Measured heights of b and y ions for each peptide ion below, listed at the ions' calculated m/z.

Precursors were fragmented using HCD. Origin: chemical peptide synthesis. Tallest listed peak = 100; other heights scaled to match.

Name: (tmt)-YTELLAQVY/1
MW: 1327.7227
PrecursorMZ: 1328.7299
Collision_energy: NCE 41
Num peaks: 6
393.234 29 b1+
494.281 30 b2+
623.324 100 b3+
736.408 44 b4+
849.492 19 b5+
920.529 5 b6+

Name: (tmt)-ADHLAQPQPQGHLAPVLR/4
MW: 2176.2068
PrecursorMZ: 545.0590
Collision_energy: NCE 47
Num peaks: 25
175.119 21 y1+
242.666 1 y4++
277.150 38 b3++
288.203 3 y2+
301.207 7 b1+
333.692 15 b4++
369.211 9 b5++
387.271 1 y3+
403.256 2 y7++
416.234 100 b2+
431.767 1 y8++
433.240 9 b6++
481.766 2 b7++
484.324 21 y4+
544.322 3 y10++
553.293 71 b3+
555.361 21 y5+
666.377 8 b4+
668.445 16 y6+
737.414 7 b5+
805.504 4 y7+
862.526 8 y8+
865.473 3 b6+
990.584 2 y9+
1087.637 9 y10+

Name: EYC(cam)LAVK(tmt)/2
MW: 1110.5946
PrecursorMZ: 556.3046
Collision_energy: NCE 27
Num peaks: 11
293.113 6 b2+
376.276 85 y1+
410.252 10 y5++
453.144 24 b3+
475.344 79 y2+
546.381 100 y3+
566.228 4 b4+
637.265 3 b5+
659.465 35 y4+
736.333 2 b6+
819.496 11 y5+

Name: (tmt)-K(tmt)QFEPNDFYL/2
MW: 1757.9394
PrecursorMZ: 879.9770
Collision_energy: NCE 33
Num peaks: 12
295.165 4 y2+
544.829 3 b5++
587.428 3 b1+
601.850 6 b6++
659.364 100 b7++
715.487 2 b2+
732.898 36 b8++
768.356 3 y6+
814.430 16 b9++
862.555 2 b3+
991.598 9 b4+
1317.720 2 b7+

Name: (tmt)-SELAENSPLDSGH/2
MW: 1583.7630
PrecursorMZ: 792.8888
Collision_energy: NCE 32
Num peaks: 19
156.077 100 y1+
213.098 42 y2+
300.130 48 y3+
317.202 39 b1+
415.157 42 y4+
446.245 22 b2+
528.241 4 y5+
559.329 22 b3+
625.294 43 y6+
630.366 25 b4+
712.326 10 y7+
759.409 39 b5+
826.369 9 y8+
873.452 40 b6+
960.484 82 b7+
1170.620 13 b9+
1285.647 40 b10+
1372.679 14 b11+
1429.701 30 b12+

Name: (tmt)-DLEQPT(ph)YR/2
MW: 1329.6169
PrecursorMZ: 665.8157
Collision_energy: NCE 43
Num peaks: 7
175.119 96 y1+
338.182 37 y2+
345.197 81 b1+
458.281 64 b2+
587.324 100 b3+
715.382 56 b4+
812.435 2 b5+

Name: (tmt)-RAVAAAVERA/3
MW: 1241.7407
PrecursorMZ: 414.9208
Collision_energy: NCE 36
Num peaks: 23
193.639 35 b1++
229.158 16 b2++
237.637 3 y4++
246.156 24 y2+
273.156 2 y5++
278.692 8 b3++
314.211 16 b4++
349.729 29 b5++
375.199 26 y3+
385.248 100 b6++
434.782 55 b7++
474.267 68 y4+
499.303 49 b8++
545.304 87 y5+
556.377 3 b3+
616.341 63 y6+
627.414 5 b4+
687.378 28 y7+
698.451 9 b5+
769.488 30 b6+
786.447 14 y8+
857.484 9 y9+
868.557 4 b7+

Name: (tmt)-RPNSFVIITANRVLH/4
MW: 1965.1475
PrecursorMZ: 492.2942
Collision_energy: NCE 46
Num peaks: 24
156.077 100 y1+
193.639 1 b1++
269.161 11 y2+
299.187 3 b3++
342.703 28 b4++
368.229 2 y3+
386.271 7 b1+
405.733 2 y7++
416.237 79 b5++
465.772 81 b6++
522.314 35 b7++
533.649 7 b12+++
566.672 3 b13+++
578.856 11 b8++
629.379 7 b9++
638.373 7 y5+
684.399 4 b4+
709.410 12 y6+
721.919 2 b11++
810.458 16 y7+
831.467 18 b5+
923.542 4 y8+
930.536 16 b6+
1043.620 6 b7+